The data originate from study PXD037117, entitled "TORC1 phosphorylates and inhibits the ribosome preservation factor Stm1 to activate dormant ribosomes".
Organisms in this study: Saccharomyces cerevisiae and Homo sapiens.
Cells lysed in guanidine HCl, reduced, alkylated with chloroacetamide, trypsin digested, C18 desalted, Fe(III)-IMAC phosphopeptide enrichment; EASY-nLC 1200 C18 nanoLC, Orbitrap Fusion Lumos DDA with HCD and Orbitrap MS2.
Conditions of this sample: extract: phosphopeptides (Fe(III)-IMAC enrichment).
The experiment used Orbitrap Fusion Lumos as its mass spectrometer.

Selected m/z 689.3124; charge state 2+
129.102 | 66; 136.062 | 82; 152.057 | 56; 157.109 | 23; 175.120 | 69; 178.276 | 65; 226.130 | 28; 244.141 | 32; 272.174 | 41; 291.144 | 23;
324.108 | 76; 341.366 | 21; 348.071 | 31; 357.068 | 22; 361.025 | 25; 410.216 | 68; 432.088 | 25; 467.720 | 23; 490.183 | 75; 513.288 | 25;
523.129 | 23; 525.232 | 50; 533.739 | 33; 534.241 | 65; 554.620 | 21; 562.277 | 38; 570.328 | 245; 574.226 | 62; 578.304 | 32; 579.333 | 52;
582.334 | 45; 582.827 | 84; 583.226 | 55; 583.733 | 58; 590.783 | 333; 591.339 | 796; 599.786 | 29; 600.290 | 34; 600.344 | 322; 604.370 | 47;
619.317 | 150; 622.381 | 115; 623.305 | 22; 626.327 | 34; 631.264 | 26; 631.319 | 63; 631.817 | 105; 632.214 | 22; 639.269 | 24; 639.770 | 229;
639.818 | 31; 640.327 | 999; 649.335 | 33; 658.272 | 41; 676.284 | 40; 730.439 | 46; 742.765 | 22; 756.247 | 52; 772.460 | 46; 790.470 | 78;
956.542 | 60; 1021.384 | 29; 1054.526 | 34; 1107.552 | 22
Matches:
  RS[+79.9663]PS[+79.9663]PAPPPRR, firm, 98%
Modifications: phosphorylation on S2 and phosphorylation on S4 | Calculated monoisotopic mass: 1376.6115 Da | Mass error: -0.9 ppm | Precursor neutral mass: 1376.610 Da | Residues the ladder does not order: R1-S2, P3-S4, P5-A6, P7-R10
Identified fragments:
- y1, 175.120
- y5, 622.381
- y7, 790.470
- y9, 1054.526
- b2, 324.108
- b6, 756.247
- y1-H2O, 157.109
- y9-H3PO4, 956.542
- y10-H3PO4^2, 562.277
- b2-H3PO4, 226.130
- b4-H3PO4, 490.183
- b6-H3PO4, 658.272
- prec-H3PO4^2, 640.327